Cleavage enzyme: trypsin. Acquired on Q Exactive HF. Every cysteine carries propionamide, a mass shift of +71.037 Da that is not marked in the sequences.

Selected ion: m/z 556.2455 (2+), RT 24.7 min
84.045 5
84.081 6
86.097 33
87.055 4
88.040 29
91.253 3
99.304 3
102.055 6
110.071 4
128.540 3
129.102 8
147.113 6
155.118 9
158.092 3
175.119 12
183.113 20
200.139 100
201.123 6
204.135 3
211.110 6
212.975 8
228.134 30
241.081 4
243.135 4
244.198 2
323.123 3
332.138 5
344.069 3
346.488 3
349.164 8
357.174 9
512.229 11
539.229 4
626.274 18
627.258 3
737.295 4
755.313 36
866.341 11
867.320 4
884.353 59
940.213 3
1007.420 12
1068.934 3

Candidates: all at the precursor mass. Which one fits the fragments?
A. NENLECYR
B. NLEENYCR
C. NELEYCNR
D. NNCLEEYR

NLEENYCR, labeled B. The b and y ion matches total 2 for A, 8 for B, 4 for C and 1 for D.

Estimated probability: 0.99
Matched peaks: 175.119 is y1+ | 349.164 is y2+ | 512.229 is y3+ | 626.274 is y4+ | 755.313 is y5+ | 884.353 is y6+ | 228.134 is b2+ | 357.174 is b3+ | 158.092 is y1-NH3+ | 332.138 is y2-NH3+ | 737.295 is y5-H2O+ | 866.341 is y6-H2O+ | 867.320 is y6-NH3+ | 211.110 is b2-NH3+ | 87.055 is a1+ | 200.139 is a2+ | 243.135 is internal LE | 84.045 is immonium E-H2O | 86.097 is immonium L/I | 102.055 is immonium E